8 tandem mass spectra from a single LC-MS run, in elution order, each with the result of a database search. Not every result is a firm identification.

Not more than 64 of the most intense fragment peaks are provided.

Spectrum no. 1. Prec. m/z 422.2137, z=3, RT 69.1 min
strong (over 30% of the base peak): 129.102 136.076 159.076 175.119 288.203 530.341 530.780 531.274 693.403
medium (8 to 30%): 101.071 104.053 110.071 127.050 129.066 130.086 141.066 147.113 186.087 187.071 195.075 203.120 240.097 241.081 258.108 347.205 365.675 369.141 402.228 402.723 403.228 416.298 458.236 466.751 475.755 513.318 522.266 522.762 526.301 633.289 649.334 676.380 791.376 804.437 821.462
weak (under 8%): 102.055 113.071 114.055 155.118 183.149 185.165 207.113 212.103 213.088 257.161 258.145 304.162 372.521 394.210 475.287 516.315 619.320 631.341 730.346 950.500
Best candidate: DAQEQYNKLR
Certainty: 99%
Lower-ranked matches: none
Protein match: Protein diaphanous homolog 1 (DIAPH1, O60610)
Order not fixed by the main ion series: D1-A2
Marked peaks:
101.071 imm. Q
102.055 imm. E
136.076 imm. Y
159.076 a2
175.119 y1
187.071 b2
240.097 QE-18 internal
257.161 y4-17^2
258.108 QE internal
288.203 y2
347.205 y5^2
402.723 y6-17^2
416.298 y3
466.751 y7-18^2
475.755 y7^2
513.318 y4-17
530.341 y4
530.780 y8-18^2
531.274 y8-17^2
676.380 y5-17
693.403 y5
804.437 y6-17
821.462 y6
950.500 y7

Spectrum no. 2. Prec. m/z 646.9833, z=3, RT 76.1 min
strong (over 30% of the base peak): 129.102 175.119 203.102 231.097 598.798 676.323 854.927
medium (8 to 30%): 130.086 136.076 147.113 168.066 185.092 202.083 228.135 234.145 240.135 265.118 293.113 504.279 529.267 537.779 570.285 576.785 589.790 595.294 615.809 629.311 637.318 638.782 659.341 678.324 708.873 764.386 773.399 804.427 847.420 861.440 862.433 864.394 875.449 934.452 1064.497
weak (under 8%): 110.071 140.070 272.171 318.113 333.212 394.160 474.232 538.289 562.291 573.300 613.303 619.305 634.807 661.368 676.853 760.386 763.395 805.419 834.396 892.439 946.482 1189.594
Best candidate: TEYEVKDQAAKGDEVTR
Certainty: 99%
Lower-ranked matches: none
Protein match: Polyadenylate-binding protein-interacting protein 1 (PAIP1, Q9H074)
Order not fixed by the main ion series: E14-T16
Marked peaks:
136.076 imm. Y
175.119 y1
203.102 a2
231.097 b2
265.118 EY-28 internal
293.113 EY internal
394.160 b3
504.279 y4
529.267 y10-17^2
537.779 y10^2
570.285 y15^3
595.294 y11^2
613.303 y16^3
619.305 y5
659.341 y12^2
676.323 y6
708.873 y13^2
764.386 y14-18^2
773.399 y14^2
804.427 y7
854.927 y15^2
875.449 y8
946.482 y9
1064.497 b9
1189.594 y11

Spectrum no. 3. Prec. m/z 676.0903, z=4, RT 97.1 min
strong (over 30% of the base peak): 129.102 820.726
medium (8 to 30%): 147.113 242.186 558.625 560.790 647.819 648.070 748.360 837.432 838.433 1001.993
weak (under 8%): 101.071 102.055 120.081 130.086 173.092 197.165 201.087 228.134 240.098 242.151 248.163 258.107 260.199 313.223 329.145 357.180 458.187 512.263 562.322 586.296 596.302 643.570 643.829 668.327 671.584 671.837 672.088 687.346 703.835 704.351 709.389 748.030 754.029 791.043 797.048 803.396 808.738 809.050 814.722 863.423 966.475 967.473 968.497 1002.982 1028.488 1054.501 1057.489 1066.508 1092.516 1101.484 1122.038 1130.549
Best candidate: LKAEQEAEEPRKTHSEEFTNSLK
Certainty: 99%
Lower-ranked matches: none
Protein match: SH2 domain-containing protein 4A (SH2D4A, Q9H788)
Order not fixed by the main ion series: P10-H14, T19-S21
Marked peaks:
101.071 imm. Q
102.055 imm. E
120.081 imm. F
129.102 y1-18
130.086 y1-17
147.113 y1
173.092 AE-28 internal
201.087 AE internal
240.098 EQ-18 internal
242.186 b2
258.107 EQ internal
260.199 y2
313.223 b3
329.145 AEQ internal
458.187 AEQE internal
558.625 y14^3
562.322 y5
647.819 y22^4
648.070 y22^4 iso1
668.327 y17^3
671.584 prec-18^4
671.837 prec-17^4
672.088 prec-17^4 iso1
709.389 y6
754.029 y19^3
797.048 y20^3
814.722 b21^3
820.726 y21^3
837.432 y14^2
838.433 y7
863.423 y22^3
966.475 y16^2
967.473 y8
1001.993 y17^2
1028.488 b9
1054.501 y9
1066.508 y18^2
1122.038 y19-17^2
1130.549 y19^2

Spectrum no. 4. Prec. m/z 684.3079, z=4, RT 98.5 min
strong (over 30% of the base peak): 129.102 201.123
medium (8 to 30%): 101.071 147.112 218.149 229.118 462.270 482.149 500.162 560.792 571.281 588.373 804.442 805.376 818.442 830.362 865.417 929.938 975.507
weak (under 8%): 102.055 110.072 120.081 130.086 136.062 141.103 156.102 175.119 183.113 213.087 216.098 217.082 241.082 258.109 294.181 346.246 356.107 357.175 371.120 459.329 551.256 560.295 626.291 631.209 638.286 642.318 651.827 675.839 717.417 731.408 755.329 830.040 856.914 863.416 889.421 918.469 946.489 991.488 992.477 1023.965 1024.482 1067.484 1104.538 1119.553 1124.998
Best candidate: DIQEDSGMEPRNEEEGNSEEIKAK
Certainty: 99%
Lower-ranked matches: none
Protein match: CAAX prenyl protease 1 homolog (ZMPSTE24, O75844)
Order not fixed by the main ion series: D1-I2, G7-M8, P10-E14, G16-N17
Marked peaks:
101.071 imm. Q
102.055 imm. E
129.102 y1-18
130.086 y1-17
147.112 y1
201.123 a2
217.082 SE internal
218.149 y2
229.118 b2
258.109 QE internal
346.246 y3
357.175 b3
459.329 y4
588.373 y5
626.291 PRNEE internal
717.417 y6
755.329 PRNEEE internal
804.442 y7
865.417 y15^2
929.938 y16^2
975.507 y9
1023.965 y18^2
1067.484 y19^2
1104.538 y10
1124.998 y20^2

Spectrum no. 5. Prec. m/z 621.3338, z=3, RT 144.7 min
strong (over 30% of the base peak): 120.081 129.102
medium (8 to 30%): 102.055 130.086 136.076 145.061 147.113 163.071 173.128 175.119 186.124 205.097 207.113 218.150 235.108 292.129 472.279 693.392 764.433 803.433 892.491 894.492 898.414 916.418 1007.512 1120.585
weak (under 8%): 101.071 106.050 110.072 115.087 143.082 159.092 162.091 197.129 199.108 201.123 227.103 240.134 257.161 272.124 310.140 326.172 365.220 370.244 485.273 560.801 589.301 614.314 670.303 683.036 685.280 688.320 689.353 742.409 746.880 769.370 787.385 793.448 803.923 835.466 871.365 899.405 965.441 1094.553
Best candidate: AGKIDEKPETFESLVAK
Certainty: 99%
Lower-ranked matches: none
Protein match: Kanadaptin (SLC4A1AP, Q9BWU0)
Order not fixed by the main ion series: A1-K3, P8-E9, F11-V15
Marked peaks:
101.071 a2
102.055 imm. E
120.081 b3-18^2
129.102 y1-18
130.086 y1-17
147.113 y1
201.123 y2-17
218.150 y2
240.134 b3-17
257.161 b3
370.244 b4
485.273 b5
560.801 y10^2
614.314 b6
742.409 b7
746.880 y13^2
793.448 y7
894.492 y8
1120.585 y10

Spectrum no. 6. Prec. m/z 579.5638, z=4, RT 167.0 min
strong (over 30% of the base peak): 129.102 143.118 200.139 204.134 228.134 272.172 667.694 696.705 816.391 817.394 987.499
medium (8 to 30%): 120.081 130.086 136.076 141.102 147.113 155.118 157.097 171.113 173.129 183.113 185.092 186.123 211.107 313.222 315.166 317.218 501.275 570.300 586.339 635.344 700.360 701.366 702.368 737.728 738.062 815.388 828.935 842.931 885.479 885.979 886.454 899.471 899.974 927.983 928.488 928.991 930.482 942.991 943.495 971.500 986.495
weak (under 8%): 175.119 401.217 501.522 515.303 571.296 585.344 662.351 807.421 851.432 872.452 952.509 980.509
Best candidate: NLSPSFSRPASTIARPNMALGK
Certainty: 90%
Lower-ranked matches: none
Protein match: Lysine-rich nucleolar protein 1 (KNOP1, Q1ED39)
Order not fixed by the main ion series: N1-L2, S5-S11, T12-A19
Marked peaks:
120.081 imm. F
129.102 y1-18
130.086 y1-17
143.118 LG-28 internal
147.113 y1
157.097 SP-28 internal
171.113 LG internal
185.092 SP internal
186.123 y2-18
200.139 a2
204.134 y2
211.107 b2-17
228.134 b2
315.166 b3
317.218 y3
586.339 y11^2
635.344 y18^3
667.694 y19^3
696.705 y20^3
952.509 y18^2

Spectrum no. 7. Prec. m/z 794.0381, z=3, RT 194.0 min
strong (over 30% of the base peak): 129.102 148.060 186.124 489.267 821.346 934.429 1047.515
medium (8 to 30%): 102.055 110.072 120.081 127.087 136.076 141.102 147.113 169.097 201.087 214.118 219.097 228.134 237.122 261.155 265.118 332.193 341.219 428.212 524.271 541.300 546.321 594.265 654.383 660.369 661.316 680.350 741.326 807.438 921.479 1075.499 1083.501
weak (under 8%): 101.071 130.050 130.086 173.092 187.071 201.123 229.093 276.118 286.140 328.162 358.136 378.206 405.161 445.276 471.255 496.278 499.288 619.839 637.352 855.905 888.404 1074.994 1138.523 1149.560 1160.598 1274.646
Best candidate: NVNNEVHFFENNNFNTIANK with an M+1 precursor
Certainty: 75%
Lower-ranked matches: NVNNEVHFFEN[Deamidated]NNFNTIANK (prob. 5%)
Marked peaks for the leading candidate:
102.055 imm. E
110.072 imm. H
120.081 imm. F
129.102 y1-18
130.086 y1-17
147.113 y1
186.124 a2
214.118 b2
261.155 y2
328.162 b3
332.193 y3
358.136 NNE internal
445.276 y4
546.321 y5
660.369 y6
807.438 y7
921.479 y8
1074.994 y18-17^2
1075.499 y18-17^2 iso1
1083.501 y18^2
1149.560 y10

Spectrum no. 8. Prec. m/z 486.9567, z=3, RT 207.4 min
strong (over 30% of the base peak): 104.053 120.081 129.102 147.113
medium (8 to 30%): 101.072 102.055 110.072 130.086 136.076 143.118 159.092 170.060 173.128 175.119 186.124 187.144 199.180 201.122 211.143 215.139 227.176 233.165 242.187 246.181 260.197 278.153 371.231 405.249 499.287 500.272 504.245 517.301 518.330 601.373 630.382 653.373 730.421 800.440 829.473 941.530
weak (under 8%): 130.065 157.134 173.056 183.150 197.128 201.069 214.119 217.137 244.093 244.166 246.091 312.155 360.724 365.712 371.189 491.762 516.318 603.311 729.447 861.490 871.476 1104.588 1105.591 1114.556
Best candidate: LLKYPDVIQELK
Certainty: 99%
Lower-ranked matches: none
Protein match: Metal transporter CNNM4 (CNNM4, Q6P4Q7)
Order not fixed by the main ion series: P5-D6, Q9-E10
Marked peaks:
101.072 imm. Q
102.055 imm. E
129.102 y1-18
130.086 y1-17
136.076 imm. Y
147.113 y1
199.180 a2
227.176 b2
242.187 y2-18
260.197 y2
312.155 PDV internal
365.712 b6^2
371.231 y3-18
405.249 LKY internal
499.287 y4-18
500.272 y4-17
504.245 KYPD internal
517.301 y4
518.330 b4
630.382 y5
729.447 y6
730.421 b6
829.473 b7
941.530 y8
1104.588 y9

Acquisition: This one is from Homo sapiens. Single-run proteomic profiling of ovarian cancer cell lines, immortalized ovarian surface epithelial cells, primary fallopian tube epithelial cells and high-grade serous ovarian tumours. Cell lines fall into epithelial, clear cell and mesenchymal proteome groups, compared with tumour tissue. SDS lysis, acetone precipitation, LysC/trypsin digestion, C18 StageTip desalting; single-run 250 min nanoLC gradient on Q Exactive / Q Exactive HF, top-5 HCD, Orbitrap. Recorded for this sample: material: cell line; strain: PEO1. The protease here was trypsin. The technique used to fragment the peptides was HCD.